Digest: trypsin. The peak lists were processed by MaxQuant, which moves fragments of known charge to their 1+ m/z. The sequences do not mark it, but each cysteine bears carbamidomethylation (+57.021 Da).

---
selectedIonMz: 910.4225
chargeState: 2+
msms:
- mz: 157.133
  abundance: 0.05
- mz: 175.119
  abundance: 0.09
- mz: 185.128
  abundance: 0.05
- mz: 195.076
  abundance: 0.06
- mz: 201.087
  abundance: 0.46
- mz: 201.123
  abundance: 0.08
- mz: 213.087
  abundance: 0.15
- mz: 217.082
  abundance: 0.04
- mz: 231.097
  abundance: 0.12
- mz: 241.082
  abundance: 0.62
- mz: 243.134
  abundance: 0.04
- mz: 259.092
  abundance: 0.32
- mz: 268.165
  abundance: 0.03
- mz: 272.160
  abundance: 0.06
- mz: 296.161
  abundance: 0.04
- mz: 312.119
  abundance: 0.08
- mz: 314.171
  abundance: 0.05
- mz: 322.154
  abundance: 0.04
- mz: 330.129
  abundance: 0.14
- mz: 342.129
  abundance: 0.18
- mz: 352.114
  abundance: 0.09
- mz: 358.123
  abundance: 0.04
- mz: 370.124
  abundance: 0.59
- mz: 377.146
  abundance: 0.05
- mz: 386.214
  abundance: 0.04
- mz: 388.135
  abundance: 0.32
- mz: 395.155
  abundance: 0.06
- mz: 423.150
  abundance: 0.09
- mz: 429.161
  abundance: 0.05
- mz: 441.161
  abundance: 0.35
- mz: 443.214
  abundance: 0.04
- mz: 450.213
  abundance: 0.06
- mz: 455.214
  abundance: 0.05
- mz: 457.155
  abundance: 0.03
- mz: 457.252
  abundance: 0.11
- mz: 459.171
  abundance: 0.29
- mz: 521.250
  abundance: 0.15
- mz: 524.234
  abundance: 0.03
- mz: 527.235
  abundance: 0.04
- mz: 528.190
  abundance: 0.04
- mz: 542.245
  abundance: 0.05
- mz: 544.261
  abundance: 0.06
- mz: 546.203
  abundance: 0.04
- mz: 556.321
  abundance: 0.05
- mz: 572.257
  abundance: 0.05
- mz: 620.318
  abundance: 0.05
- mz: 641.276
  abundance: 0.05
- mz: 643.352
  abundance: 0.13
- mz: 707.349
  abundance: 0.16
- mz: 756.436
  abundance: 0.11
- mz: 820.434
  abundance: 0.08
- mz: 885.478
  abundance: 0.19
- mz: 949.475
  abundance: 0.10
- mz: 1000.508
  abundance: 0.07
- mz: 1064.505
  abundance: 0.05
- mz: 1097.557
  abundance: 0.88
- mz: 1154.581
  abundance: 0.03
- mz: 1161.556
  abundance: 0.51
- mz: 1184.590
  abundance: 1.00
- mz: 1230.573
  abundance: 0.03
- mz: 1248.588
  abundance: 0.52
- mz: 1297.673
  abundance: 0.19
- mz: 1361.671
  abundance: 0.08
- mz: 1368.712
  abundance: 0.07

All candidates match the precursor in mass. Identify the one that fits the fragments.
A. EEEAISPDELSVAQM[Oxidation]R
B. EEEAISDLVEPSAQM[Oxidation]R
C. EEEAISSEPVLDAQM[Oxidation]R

Candidate A, EEEAISPDELSVAQM[Oxidation]R. b and y ions matched to peaks: 16 for A, 11 for B and 12 for C.

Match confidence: 99%
Labelled peaks: int AI-28 at 157.133, y1 at 175.119, int AI at 185.128, int EA at 201.087, int IS at 201.123, int PD at 213.087, a2 at 231.097, b2-18 at 241.082, int EL at 243.134, b2 at 259.092, int AIS at 272.160, int EAI-18 at 296.161, int EEA-18 at 312.119, int EAI at 314.171, y2 at 322.154, int EEA at 330.129, int PDE at 342.129, b3-18 at 370.124, y3-64 at 386.214, b3 at 388.135, int SPDE at 429.161, b4-18 at 441.161, int EEAI at 443.214, y3 at 450.213, int PDEL at 455.214, y4-64 at 457.252, b4 at 459.171, y4 at 521.250, int PDELS at 542.245, a5 at 544.261, y5-64 at 556.321, b5 at 572.257, y5 at 620.318, b6-18 at 641.276, y6-64 at 643.352, y6 at 707.349, y7-64 at 756.436, y7 at 820.434, y8-64 at 885.478, y8 at 949.475, y9-64 at 1000.508, y9 at 1064.505, y10-64 at 1097.557, y10 at 1161.556, y11-64 at 1184.590, y11-18 at 1230.573, y11 at 1248.588, y12-64 at 1297.673, y12 at 1361.671, y13-64 at 1368.712